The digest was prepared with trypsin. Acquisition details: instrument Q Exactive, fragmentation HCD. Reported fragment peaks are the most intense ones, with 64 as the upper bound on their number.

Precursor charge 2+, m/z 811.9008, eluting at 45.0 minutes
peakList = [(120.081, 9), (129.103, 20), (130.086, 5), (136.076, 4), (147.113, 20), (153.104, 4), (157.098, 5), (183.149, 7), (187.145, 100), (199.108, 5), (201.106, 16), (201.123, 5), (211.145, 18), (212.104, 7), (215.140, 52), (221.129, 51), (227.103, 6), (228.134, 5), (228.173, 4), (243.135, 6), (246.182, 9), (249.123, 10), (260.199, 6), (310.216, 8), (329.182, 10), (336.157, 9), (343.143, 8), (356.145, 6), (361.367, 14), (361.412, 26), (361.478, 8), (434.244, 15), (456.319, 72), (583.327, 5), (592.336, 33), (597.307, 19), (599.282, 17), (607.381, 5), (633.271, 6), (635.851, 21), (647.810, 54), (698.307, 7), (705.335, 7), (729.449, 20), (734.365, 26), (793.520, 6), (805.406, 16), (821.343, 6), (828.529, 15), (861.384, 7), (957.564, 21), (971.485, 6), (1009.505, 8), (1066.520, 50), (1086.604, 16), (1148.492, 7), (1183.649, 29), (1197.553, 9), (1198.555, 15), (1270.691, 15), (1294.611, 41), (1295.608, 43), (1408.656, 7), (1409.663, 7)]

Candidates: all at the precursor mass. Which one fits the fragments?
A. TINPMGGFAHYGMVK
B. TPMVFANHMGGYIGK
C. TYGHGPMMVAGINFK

It's A: TINPMGGFAHYGMVK.

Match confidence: very high
Fragment annotation: imm F (120.081); y1-H2O (129.103); y1-NH3 (130.086); imm Y (136.076); y1 (147.113); a2 (187.145); NP internal (212.104); b2 (215.140); IN internal (228.134); y2-H2O (228.173); y2 (246.182); b3 (329.182); NPM internal (343.143); y4 (434.244); y5 (597.307); y11²⁺ (599.282); y12²⁺ (647.810); y6 (734.365); y7 (805.406); y9 (1009.505); y10 (1066.520); y11 (1197.553); y12 (1294.611); y12 isotope (1295.608); y13 (1408.656); y13 isotope (1409.663)